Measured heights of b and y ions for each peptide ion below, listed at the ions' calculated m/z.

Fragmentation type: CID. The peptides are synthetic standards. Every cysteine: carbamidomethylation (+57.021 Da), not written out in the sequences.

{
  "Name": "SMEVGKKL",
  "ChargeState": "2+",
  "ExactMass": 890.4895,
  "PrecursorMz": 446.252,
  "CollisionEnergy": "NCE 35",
  "peak_list": [[132.10, 10, "y1"], [219.08, 56, "b2"], [223.16, 2, "y4^2+"], [260.20, 34, "y2"], [272.69, 3, "y5^2+"], [316.66, 10, "b6^2+"], [337.22, 25, "y6^2+"], [348.12, 56, "b3"], [380.70, 46, "b7^2+"], [388.29, 18, "y3"], [402.74, 21, "y7^2+"], [504.21, 6, "b5"], [544.38, 64, "y5"], [632.31, 9, "b6"], [673.42, 100, "y6"], [760.40, 27, "b7"]]
}

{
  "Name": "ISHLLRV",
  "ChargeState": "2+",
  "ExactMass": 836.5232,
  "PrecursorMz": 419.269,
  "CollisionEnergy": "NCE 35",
  "peak_list": [[201.12, 3, "b2"], [274.19, 3, "y2"], [319.21, 100, "y5^2+"], [338.18, 10, "b3"], [360.73, 21, "b6^2+"], [362.73, 45, "y6^2+"], [387.27, 21, "y3"], [451.27, 6, "b4"], [500.36, 27, "y4"], [564.35, 2, "b5"], [637.41, 12, "y5"], [724.45, 5, "y6"]]
}

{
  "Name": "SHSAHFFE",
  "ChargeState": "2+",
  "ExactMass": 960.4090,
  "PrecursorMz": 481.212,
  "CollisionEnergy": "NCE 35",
  "peak_list": [[148.06, 5, "y1"], [225.10, 33, "b2"], [260.62, 1, "b5^2+"], [295.13, 50, "y2"], [312.13, 4, "b3"], [325.65, 3, "y5^2+"], [334.15, 39, "b6^2+"], [383.17, 2, "b4"], [407.69, 100, "b7^2+"], [437.70, 10, "y7^2+"], [442.20, 14, "y3"], [520.23, 23, "b5"], [579.26, 3, "y4"], [650.29, 8, "y5"], [667.29, 46, "b6"], [737.33, 42, "y6"], [814.36, 9, "b7"]]
}

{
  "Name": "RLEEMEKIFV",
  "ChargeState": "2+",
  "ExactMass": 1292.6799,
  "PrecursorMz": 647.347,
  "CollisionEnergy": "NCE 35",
  "peak_list": [[265.15, 16, "y2"], [270.19, 2, "b2"], [318.19, 1, "y5^2+"], [378.24, 2, "y3"], [383.71, 2, "y6^2+"], [394.68, 9, "b6^2+"], [399.24, 8, "b3"], [458.73, 8, "b7^2+"], [506.33, 81, "y4"], [515.27, 100, "b8^2+"], [528.28, 15, "b4"], [569.30, 1, "y9^2+"], [588.81, 85, "b9^2+"], [635.38, 1, "y5"], [659.32, 17, "b5"], [766.42, 3, "y6"], [788.36, 45, "b6"], [895.46, 2, "y7"], [916.46, 63, "b7"], [1029.54, 34, "b8"]]
}

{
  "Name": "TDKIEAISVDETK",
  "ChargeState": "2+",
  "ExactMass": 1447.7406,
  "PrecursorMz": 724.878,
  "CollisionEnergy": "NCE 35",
  "peak_list": [[248.16, 10, "y2"], [339.67, 2, "y6^2+"], [345.18, 15, "b3"], [377.20, 7, "y3"], [396.21, 2, "y7^2+"], [431.73, 2, "y8^2+"], [458.26, 44, "b4"], [492.23, 15, "y4"], [496.25, 27, "y9^2+"], [536.78, 5, "b10^2+"], [552.79, 22, "y10^2+"], [587.30, 20, "b5"], [591.30, 17, "y5"], [601.30, 7, "b11^2+"], [616.84, 61, "y11^2+"], [651.82, 10, "b12^2+"], [658.34, 34, "b6"], [674.35, 17, "y12^2+"], [678.33, 83, "y6"], [771.42, 44, "b7"], [791.41, 37, "y7"], [858.46, 7, "b8"], [862.45, 39, "y8"], [957.53, 7, "b9"], [991.49, 100, "y9"], [1072.55, 15, "b10"], [1104.58, 54, "y10"], [1201.59, 15, "b11"], [1302.64, 5, "b12"]]
}

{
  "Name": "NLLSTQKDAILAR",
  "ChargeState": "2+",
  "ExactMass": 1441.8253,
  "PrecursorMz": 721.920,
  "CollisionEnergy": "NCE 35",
  "peak_list": [[228.13, 12, "b2"], [246.16, 7, "y2"], [341.22, 33, "b3"], [359.24, 21, "y3"], [393.23, 5, "b7^2+"], [428.25, 7, "b4"], [457.77, 2, "y8^2+"], [472.32, 12, "y4"], [508.30, 12, "y9^2+"], [529.30, 5, "b5"], [542.80, 7, "b10^2+"], [543.36, 69, "y5"], [551.81, 55, "y10^2+"], [599.35, 21, "b11^2+"], [608.36, 64, "y11^2+"], [634.86, 5, "b12^2+"], [657.36, 17, "b6"], [658.39, 76, "y6"], [664.90, 12, "y12^2+"], [785.45, 2, "b7"], [786.48, 57, "y7"], [900.48, 31, "b8"], [914.54, 31, "y8"], [971.52, 10, "b9"], [1015.59, 40, "y9"], [1084.60, 19, "b10"], [1102.62, 100, "y10"], [1197.68, 7, "b11"], [1215.71, 29, "y11"], [1268.72, 10, "b12"]]
}